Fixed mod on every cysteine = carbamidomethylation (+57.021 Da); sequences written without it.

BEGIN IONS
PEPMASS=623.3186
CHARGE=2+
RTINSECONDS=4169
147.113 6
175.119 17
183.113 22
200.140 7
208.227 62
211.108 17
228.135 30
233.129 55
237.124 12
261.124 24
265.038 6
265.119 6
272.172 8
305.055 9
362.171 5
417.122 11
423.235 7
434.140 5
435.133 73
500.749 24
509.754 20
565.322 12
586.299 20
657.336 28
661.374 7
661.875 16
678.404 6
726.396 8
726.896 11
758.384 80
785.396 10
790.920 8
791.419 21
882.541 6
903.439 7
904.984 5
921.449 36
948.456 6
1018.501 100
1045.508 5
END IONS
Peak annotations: {"175.119": "y1", "423.235": "y3", "586.299": "y4", "657.336": "y5", "758.384": "y6", "921.449": "y7", "1018.501": "y8", "509.754": "y8++", "228.135": "b2", "903.439": "y7-H2O", "500.749": "y8-H2O++", "211.108": "b2-NH3", "200.140": "a2", "233.129": "int(PY-CO)", "237.124": "int(YT-CO)", "261.124": "int(PY)", "265.119": "int(YT)", "362.171": "int(PYT)"}
Peptide matches:
1) LNPYTAYTFR (0.99)
PTMs: none; Molecular formula: C59H84N14O16; Monoisotopic mass: 1244.6190 Da; Error: +2.9 ppm; Share of listed intensity explained: 60%; Species: Mus musculus; Residues whose order the peaks leave open: L1-N2, T8-F9

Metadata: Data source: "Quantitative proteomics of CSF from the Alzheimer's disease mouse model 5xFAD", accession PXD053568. Sample species: Mus musculus. The sample: material: cerebrospinal fluid. Proteolysis was carried out with trypsin. The measurements used Q Exactive HF as the mass spectrometer and HCD for fragmentation.